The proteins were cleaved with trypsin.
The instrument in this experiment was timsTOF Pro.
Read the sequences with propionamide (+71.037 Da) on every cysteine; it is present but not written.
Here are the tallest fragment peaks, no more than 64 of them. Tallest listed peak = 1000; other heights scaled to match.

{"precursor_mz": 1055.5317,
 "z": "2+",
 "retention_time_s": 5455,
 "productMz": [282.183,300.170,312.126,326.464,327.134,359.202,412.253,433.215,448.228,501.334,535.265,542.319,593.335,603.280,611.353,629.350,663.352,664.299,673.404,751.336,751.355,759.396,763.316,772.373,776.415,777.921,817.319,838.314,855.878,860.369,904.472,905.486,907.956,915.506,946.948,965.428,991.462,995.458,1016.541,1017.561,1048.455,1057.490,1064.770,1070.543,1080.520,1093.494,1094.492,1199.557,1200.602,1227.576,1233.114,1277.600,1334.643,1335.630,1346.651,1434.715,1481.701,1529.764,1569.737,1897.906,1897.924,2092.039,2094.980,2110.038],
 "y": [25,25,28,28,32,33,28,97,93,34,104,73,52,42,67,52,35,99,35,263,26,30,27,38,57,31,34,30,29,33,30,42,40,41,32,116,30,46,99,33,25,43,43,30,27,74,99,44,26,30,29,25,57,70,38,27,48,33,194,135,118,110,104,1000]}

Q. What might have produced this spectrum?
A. VLSIESFGALQDVSESSWR [0.99]

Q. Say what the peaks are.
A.
- 2110.04: prec
- 751.34: y6
- 1897.91: y17
- 965.43: y8
- 535.27: y4
- 1094.49: y9 isotope
- 664.30: y5
- 448.23: y3
- 1093.49: y9
- 542.32: b5
- 776.42: b7
- 1334.64: y12
- 629.35: b6
- 1481.70: y13
- 1017.56: b10
- 904.47: b9
- 1277.60: y11
- 282.18: b3-H2O